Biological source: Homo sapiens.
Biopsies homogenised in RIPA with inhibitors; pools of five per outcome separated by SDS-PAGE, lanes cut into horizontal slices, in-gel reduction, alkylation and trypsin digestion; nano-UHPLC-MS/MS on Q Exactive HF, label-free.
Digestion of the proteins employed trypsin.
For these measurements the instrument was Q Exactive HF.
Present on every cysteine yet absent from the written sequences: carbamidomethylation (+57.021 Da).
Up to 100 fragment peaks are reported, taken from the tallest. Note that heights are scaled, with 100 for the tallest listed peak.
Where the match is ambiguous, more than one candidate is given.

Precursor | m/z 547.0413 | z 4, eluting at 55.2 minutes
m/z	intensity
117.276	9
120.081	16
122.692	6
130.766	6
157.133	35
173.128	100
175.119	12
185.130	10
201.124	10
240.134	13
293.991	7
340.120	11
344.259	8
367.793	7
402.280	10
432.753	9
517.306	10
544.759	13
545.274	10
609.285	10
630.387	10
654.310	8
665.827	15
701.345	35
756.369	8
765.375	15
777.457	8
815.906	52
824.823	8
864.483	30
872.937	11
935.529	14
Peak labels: 173.128 -> internal-SL-CO; 815.906 -> y14^2+; 701.345 -> y12^2+; 157.133 -> a2; 120.081 -> F immonium; 765.375 -> y13^2+; 665.827 -> y11^2+; 544.759 -> y9^2+; 175.119 -> y1; 201.124 -> internal-SL; 609.285 -> y10^2+; 185.130 -> b2; 756.369 -> y13-H2O^2+
Peptide candidates: {"LAGSLLTQALESHAEGFRER": "90%"}
Modifications: none
Chemical formula: C94H153N29O31
Share of listed intensity explained: 63%
Bonds covered: 8 of 19
From protein: Mannosyl-oligosaccharide glucosidase (MOGS, Q13724)
Species: Homo sapiens
Order taken from the database: L1-A2, G3-L6, S12-E19